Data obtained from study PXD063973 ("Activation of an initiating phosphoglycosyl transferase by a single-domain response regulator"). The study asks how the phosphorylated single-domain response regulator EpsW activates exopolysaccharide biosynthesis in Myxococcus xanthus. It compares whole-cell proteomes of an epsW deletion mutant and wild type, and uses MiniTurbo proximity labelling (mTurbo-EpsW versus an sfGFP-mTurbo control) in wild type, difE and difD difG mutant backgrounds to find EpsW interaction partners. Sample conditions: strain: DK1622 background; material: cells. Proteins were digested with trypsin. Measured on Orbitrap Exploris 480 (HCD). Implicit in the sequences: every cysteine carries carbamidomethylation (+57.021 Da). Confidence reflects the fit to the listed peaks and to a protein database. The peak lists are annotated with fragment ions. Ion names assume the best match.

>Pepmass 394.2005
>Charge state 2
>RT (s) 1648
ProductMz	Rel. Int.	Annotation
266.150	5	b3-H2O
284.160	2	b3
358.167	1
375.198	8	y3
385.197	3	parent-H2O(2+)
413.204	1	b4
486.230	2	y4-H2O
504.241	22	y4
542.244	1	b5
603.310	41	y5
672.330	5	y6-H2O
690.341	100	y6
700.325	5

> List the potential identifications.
{"PSVEEAR": "secure"}

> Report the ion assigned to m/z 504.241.
The identity of the m/z 504.241 peak is y4: the last 4 residues (EEAR), charge 1+.

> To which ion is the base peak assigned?
For m/z 690.341, the assignment is y6: the last 6 residues (SVEEAR), charge 1+.